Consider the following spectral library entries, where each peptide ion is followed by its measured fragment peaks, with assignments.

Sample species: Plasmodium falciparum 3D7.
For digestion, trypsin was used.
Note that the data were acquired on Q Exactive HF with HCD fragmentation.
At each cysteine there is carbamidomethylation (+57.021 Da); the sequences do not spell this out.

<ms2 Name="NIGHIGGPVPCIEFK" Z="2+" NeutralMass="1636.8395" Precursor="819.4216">
<mz_array>115.087 120.081 129.102 130.086 136.076 141.102 147.113 167.093 169.097 169.133 185.165 195.088 197.129 200.139 217.137 223.155 228.134 230.096 244.165 251.150 258.091 261.156 263.139 268.165 280.165 290.161 294.181 308.171 311.171 318.154 320.172 336.167 371.176 377.192 390.201 394.220 405.204 422.214 500.218 507.304 518.276 535.299 592.325 618.338 647.285 649.345 677.347 681.338 696.339 707.376 775.377 793.392 810.403 817.468 828.442 845.467 888.901 945.444 989.517 1046.539 1102.544 1103.555 1216.641 1410.699</mz_array>
<intensity_array>6 15 26 14 16 20 27 24 26 22 8 37 13 21 11 13 13 9 6 8 26 17 6 12 8 6 29 17 5 6 6 6 19 8 9 33 12 68 34 16 6 23 8 7 9 8 6 6 6 9 7 100 6 10 6 30 6 6 9 11 6 51 23 5</intensity_array>
<label>"" "imm F" "y1-18" "y1-17" "" "" "y1" "GH-28 internal" "" "PV-28 internal" "" "GH internal" "PV internal" "a2" "" "HI-28 internal" "b2" "PC-28 internal" "" "HI internal" "PC internal" "" "" "" "" "" "y2" "IGH internal" "GGPV internal" "" "" "" "PCI internal" "" "IEF internal" "a4" "" "b4" "PCIE internal" "a5" "b5-17" "b5" "b6" "" "PCIEF internal" "b7" "y12^2" "" "y5" "" "y6-18" "y6" "" "a9" "b9-17" "b9" "" "" "y8" "y9" "b11" "y10" "y11" ""</label>
</ms2>
Reliability: high

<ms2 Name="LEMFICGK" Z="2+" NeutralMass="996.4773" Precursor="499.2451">
<mz_array>70.065 72.081 74.060 84.045 84.081 86.097 87.044 87.056 89.060 99.044 102.055 104.053 107.049 110.071 111.044 112.991 120.081 129.102 130.086 133.043 133.086 136.075 147.112 159.092 175.119 185.164 187.143 197.128 200.035 204.133 210.024 213.091 215.138 217.136 225.091 227.102 232.006 233.164 234.022 241.085 242.116 243.133 251.120 253.085 261.158 264.987 270.112 274.121 279.117 287.996 336.995 359.128 364.164 376.152 392.200 408.154 439.010 465.170 477.248 482.197 624.316 755.341 756.358 884.406</mz_array>
<intensity_array>15 16 2 6 22 100 4 3 5 2 8 7 7 6 4 3 19 14 7 4 3 18 10 3 5 2 3 3 4 7 5 4 34 2 5 2 3 3 7 4 4 18 4 6 4 7 13 2 8 2 2 8 29 4 3 3 8 2 10 9 7 8 2 2</intensity_array>
<label>"" "" "" "imm E-18" "imm K-17" "imm L/I" "" "" "" "" "imm E" "imm M" "" "" "" "" "imm F" "y1-18" "y1-17" "imm C(cam)" "" "" "y1" "" "" "" "" "" "" "y2" "" "" "a2" "" "" "" "" "FI-28 internal" "" "" "" "b2" "MF-28 internal" "" "FI internal" "" "" "IC internal" "MF internal" "" "" "" "y3" "" "MFI internal" "EMF internal" "" "" "y4" "" "y5" "" "" ""</label>
</ms2>
Reliability: very high

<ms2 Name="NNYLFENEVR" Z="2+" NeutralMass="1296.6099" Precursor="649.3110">
<mz_array>101.071 102.055 106.050 110.071 115.050 120.081 129.102 130.086 136.075 141.102 142.061 147.112 157.096 158.092 167.045 169.096 173.128 175.118 183.112 184.071 185.091 195.040 201.098 201.122 212.066 215.138 220.547 229.092 238.118 244.092 249.159 250.119 270.144 273.119 274.186 276.131 277.154 330.107 340.033 347.134 358.099 375.128 392.155 393.153 402.242 460.217 497.293 500.245 506.301 515.328 517.271 583.120 629.377 646.314 696.196 742.455 776.373 793.382 843.503 906.465 914.540 1011.591 1037.387 1069.527</mz_array>
<intensity_array>13 8 5 5 8 46 18 8 74 10 6 12 5 7 8 13 6 35 11 40 9 15 11 6 38 8 14 86 11 8 7 7 10 7 34 6 6 10 5 12 9 21 45 6 7 6 12 6 15 6 27 7 19 33 6 19 6 100 35 69 26 27 5 37</intensity_array>
<label>"" "imm E" "" "" "" "imm F" "" "" "imm Y" "" "" "" "" "y1-17" "" "" "" "y1" "" "" "" "" "a2" "" "b2-17" "" "" "b2" "" "EN internal" "YL-28 internal" "" "" "" "y2" "" "YL internal" "" "" "" "" "b3-17" "b3" "" "" "" "" "y4-17" "" "" "y4" "" "" "y5" "" "" "" "y6" "" "y7" "" "" "" "y8"</label>
</ms2>
Reliability: very high

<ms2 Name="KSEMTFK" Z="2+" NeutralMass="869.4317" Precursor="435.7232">
<mz_array>67.716 69.071 70.066 72.081 74.061 84.045 84.081 86.097 88.040 88.046 98.097 101.072 101.108 102.055 102.092 104.053 110.072 112.087 116.071 120.081 129.103 130.050 130.087 136.076 142.122 147.113 151.995 155.081 156.077 171.113 173.129 175.119 183.076 183.113 185.091 187.144 215.085 215.140 217.082 218.082 220.433 220.481 220.521 226.119 233.094 242.119 260.197 260.637 288.202 290.021 294.182 323.624 361.246 391.196 395.229 418.210 427.213 431.159 526.267 542.227 742.349</mz_array>
<intensity_array>2 2 13 13 4 6 100 40 3 1 1 3 3 3 2 2 18 2 3 13 41 2 15 12 2 21 1 2 3 2 7 8 2 1 2 3 2 2 5 2 2 21 1 2 2 1 2 2 3 2 8 1 4 2 5 2 2 4 2 2 10</intensity_array>
<label>"" "" "" "" "imm T" "imm E-18" "imm K-17" "" "" "" "" "" "a1" "imm E" "" "imm M" "" "" "" "imm F" "y1-18" "" "y1-17" "" "" "y1" "" "" "" "" "" "" "" "" "" "" "" "" "" "" "" "" "" "" "" "" "" "" "" "" "y2" "" "" "" "y3" "" "prec-17^2" "" "y4" "" "y6"</label>
</ms2>
Reliability: high